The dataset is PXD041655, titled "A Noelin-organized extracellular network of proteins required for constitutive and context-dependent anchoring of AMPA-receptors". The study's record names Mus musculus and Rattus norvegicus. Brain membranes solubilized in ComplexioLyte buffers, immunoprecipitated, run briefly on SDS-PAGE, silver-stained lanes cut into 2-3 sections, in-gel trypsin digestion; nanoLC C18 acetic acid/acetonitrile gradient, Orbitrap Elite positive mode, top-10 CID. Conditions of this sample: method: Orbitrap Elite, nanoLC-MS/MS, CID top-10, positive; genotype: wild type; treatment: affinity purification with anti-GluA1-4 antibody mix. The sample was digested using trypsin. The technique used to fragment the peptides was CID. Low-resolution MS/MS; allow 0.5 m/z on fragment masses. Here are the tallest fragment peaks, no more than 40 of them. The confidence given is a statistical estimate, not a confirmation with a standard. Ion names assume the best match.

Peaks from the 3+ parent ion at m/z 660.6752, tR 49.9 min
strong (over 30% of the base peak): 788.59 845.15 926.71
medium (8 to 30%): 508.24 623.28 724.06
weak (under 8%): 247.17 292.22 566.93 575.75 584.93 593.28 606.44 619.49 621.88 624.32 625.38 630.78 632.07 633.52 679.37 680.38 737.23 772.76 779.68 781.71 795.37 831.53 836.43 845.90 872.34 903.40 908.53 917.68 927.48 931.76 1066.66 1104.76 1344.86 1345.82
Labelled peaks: 508.24 y4 | 623.28 y5 +D | 795.37 y7 +GD | 908.53 y8 +L | 1104.76 y10 +PV | 630.78 y11 2+ +R | 680.38 y12 2+ +V | 724.06 y13 2+ +S | 788.59 y14 2+ +E | 845.15 y15 2+ +L | 926.71 y16 2+ +Y | 292.22 b2 +KY | 679.37 b12 2+ | 737.23 b13 2+ +D | 903.40 b16 2+ +AFD | 917.68 y16-H2O 2+ | 624.32 y5 isotope
First choice: KYLESVRPVLGDDAFDR
Probability correct: 99%
Other candidates: none
Modifications: none; Mass error: -3.8 ppm; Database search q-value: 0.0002; Protein match: Palmitoyl thioesterase CPT1C (Cpt1c, Q8BGD5); Residues: 185-201; Neutral mass: 1979.004 Da; Residues the ladder does not order: P8-V9, G11-D12, A14-D16